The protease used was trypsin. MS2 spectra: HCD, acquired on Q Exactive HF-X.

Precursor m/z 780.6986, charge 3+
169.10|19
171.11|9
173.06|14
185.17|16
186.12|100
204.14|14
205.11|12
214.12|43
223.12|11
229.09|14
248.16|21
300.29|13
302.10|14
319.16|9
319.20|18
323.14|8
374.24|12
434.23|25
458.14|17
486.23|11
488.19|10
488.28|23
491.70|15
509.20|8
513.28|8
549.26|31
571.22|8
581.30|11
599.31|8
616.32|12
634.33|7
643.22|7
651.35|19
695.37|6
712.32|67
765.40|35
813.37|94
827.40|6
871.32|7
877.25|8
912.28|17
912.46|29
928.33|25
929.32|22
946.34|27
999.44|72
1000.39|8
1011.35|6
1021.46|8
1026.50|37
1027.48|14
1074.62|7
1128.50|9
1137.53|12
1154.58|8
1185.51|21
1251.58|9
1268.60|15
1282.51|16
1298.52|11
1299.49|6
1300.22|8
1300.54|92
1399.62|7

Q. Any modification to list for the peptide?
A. No modification to report.

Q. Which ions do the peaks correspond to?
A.
374.24: y3 +NIK
488.28: y4 +N
651.35: y5 +Y
765.40: y6 +N
912.46: y7 +F
1026.50: y8 +N
1154.58: y9 +Q
1268.60: y10 +N
1399.62: y11 +M
214.12: b2 +NV
486.23: b5 +GNT
599.31: b6 +I
827.40: b8 +NN
634.33: y5-NH3
1137.53: y9-NH3
1251.58: y10-NH3
581.30: b6-H2O
186.12: a2

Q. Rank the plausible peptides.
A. NVGNTINNNMNQNFNYNNIK (confidence 99%)

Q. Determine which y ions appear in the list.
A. y3, y4, y5, y6, y7, y8, y9, y10 and y11.

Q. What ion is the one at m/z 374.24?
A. The identity of the m/z 374.24 peak is y3: the last 3 residues (NIK), charge 1+.